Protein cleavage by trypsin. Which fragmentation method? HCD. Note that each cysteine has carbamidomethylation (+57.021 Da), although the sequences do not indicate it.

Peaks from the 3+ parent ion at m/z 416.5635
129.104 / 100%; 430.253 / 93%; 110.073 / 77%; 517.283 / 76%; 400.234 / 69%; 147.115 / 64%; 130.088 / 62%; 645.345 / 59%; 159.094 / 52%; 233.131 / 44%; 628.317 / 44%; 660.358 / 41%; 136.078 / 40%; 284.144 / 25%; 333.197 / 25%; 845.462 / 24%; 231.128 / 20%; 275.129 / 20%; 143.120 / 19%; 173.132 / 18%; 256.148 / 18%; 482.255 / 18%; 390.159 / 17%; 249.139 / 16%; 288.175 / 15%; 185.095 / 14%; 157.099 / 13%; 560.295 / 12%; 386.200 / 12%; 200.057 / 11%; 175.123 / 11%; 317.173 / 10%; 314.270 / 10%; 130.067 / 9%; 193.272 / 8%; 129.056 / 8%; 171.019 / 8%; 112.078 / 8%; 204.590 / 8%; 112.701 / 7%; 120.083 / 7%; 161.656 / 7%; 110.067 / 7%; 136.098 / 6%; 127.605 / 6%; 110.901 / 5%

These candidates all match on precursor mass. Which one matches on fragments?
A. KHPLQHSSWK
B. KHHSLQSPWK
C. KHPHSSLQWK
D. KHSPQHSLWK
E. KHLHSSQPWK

The answer is B. Number of matched b and y ions: 3 for A, 7 for B, 4 for C, 3 for D and 5 for E.

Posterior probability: 0.99
Assignments: 110.073 is imm. H, 129.104 is y1-H2O, 130.088 is y1-NH3, 147.115 is y1, 157.099 is int(SP-CO), 159.094 is imm. W, 185.095 is int(SP), 249.139 is b2-NH3, 256.148 is int(PW-CO), 275.129 is int(HH), 284.144 is int(PW), 333.197 is y2, 386.200 is b3-NH3, 430.253 is y3, 517.283 is y4, 560.295 is y9²⁺, 628.317 is y5-NH3, 645.345 is y5, 845.462 is y7